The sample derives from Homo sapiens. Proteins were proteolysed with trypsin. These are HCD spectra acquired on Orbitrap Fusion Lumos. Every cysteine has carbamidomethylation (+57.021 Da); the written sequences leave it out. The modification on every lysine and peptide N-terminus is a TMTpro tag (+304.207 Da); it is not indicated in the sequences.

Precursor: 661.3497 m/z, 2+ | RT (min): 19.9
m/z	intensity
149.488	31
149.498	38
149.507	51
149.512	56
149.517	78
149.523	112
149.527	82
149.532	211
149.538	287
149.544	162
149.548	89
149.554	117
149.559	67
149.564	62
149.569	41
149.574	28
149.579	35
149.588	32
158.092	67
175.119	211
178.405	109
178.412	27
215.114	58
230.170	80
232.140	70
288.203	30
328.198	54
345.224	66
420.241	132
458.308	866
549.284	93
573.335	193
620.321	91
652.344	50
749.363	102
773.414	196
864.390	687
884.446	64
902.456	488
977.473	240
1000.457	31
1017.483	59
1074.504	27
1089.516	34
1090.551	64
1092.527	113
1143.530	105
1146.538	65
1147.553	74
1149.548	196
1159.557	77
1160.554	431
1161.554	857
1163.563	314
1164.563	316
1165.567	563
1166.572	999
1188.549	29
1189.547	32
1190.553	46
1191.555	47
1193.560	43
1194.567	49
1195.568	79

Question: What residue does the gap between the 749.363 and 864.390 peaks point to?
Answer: The gap equals 115.027 and corresponds to aspartate (D), which has a residue mass of 115.027.

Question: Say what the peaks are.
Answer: y1 +R at 175.12, y2 +G at 232.14, y3 +L at 345.22, y4 +L at 458.31, y5 +D at 573.34, y7 +AE at 773.41, y8 +E at 902.46, b1 +D at 420.24, b2 +E at 549.28, b3 +A at 620.32, b4 +E at 749.36, b5 +D at 864.39, b6 +L at 977.47, b7 +L at 1090.55, y1-17 at 158.09, y2-17 at 215.11, y3-17 at 328.20, y8-18 at 884.45, prec-18^2+ at 652.34

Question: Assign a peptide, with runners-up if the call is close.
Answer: {"DEAEDLLGR": "99%"}

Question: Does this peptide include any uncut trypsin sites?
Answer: No site was missed.

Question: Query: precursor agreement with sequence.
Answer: A theoretical m/z of 661.3496 puts the error at +0.2 ppm.

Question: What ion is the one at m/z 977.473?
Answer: Ion b6 is the peak at m/z 977.473: the first 6 residues (DEAEDL), charge 1+.